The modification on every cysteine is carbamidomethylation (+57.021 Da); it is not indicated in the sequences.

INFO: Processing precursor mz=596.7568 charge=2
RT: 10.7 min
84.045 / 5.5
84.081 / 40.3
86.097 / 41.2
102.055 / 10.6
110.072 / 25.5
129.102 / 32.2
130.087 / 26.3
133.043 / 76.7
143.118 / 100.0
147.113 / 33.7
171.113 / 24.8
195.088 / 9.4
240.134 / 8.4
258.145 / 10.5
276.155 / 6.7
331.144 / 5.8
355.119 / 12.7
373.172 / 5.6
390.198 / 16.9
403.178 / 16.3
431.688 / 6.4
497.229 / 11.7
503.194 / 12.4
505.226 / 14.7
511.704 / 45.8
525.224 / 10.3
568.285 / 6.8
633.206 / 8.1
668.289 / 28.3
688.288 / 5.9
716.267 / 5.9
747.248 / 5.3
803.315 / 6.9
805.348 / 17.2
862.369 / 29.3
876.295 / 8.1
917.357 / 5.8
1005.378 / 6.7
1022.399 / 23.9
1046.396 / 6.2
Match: GLCGHYDNEK
Confidence in the match: almost certain, 99%
Mass error: +1.0 ppm
Share of listed intensity explained: 95%
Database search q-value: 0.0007
Precursor neutral mass: 1191.499 Da
Residues whose order the peaks leave open: G1-L2
Fragment assignments:
84.045 / 5.5 (imm E-H2O)
84.081 / 40.3 (imm K-NH3)
86.097 / 41.2 (imm L/I)
102.055 / 10.6 (imm E)
110.072 / 25.5 (imm H)
129.102 / 32.2 (y1-H2O)
130.087 / 26.3 (y1-NH3)
133.043 / 76.7 (imm C(cam))
143.118 / 100.0 (a2)
147.113 / 33.7 (y1)
171.113 / 24.8 (b2)
195.088 / 9.4 (int(GH))
240.134 / 8.4 (unknown)
258.145 / 10.5 (y2-H2O)
276.155 / 6.7 (y2)
331.144 / 5.8 (b3)
355.119 / 12.7 (int(CGH))
373.172 / 5.6 (y3-NH3)
390.198 / 16.9 (y3)
403.178 / 16.3 (y6++)
431.688 / 6.4 (y7++)
497.229 / 11.7 (a5)
503.194 / 12.4 (y8-NH3++)
505.226 / 14.7 (y4)
511.704 / 45.8 (y8++)
525.224 / 10.3 (b5)
568.285 / 6.8 (unknown)
633.206 / 8.1 (unknown)
668.289 / 28.3 (y5)
688.288 / 5.9 (b6)
716.267 / 5.9 (unknown)
747.248 / 5.3 (unknown)
803.315 / 6.9 (b7)
805.348 / 17.2 (y6)
862.369 / 29.3 (y7)
876.295 / 8.1 (unknown)
917.357 / 5.8 (b8)
1005.378 / 6.7 (y8-NH3)
1022.399 / 23.9 (y8)
1046.396 / 6.2 (b9)

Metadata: The digest was prepared with trypsin. Fragmentation mode: HCD.